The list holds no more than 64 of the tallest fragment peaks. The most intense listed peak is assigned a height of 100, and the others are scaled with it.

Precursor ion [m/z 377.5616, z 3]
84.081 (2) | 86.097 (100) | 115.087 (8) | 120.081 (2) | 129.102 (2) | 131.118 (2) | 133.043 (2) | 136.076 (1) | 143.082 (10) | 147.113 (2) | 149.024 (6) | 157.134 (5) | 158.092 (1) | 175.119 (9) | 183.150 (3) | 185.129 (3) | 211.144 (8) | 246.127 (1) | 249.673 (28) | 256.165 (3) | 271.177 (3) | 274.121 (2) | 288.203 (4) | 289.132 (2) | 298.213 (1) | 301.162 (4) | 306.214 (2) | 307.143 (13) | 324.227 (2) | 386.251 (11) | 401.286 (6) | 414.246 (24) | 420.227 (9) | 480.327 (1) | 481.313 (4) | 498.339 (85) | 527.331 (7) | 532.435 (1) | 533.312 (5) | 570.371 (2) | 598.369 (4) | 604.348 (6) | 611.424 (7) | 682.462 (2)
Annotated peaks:
Imm-K-NH3 84.081
Imm-L/I 86.097
y1-H2O 129.102
Imm-C(cam) 133.043
y1 147.113
internal IA-CO 157.134
internal IA 185.129
internal LC[+57.0215]-CO 246.127
internal LC[+57.0215] 274.121
y2-H2O 289.132
internal LIA 298.213
b3 301.162
y2 307.143
a4 386.251
b4 414.246
y3 420.227
b5 527.331
y4 533.312
a6 570.371
b6 598.369
y5 604.348
Best match: RSGLIALLC[+57.0215]K (confidence 99%)
Theoretical neutral mass: 1129.6641 Da
Precursor mass error: -1.0 ppm
Explained intensity: 51%
Cleavages seen: 7 of 9
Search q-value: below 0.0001
Protein match: Acyl-CoA dehydrogenase (FRAAL3416, Q0RK98)
Protein positions: 164-173
Likely interfering peptide: AAIPLLR, charge 2, m/z 377.25; its peaks: b2 143.082, y1 175.119, b3 256.165, y2 288.203, y3 401.286, y4 498.339, y5 611.424, y6 682.462

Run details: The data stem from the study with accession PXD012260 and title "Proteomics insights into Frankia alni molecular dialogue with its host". Organism(s): Frankia alni ACN14a. Conditions of this sample: strain: ACN14a. The protein sample was treated with trypsin for digestion. These spectra were measured on Q Exactive.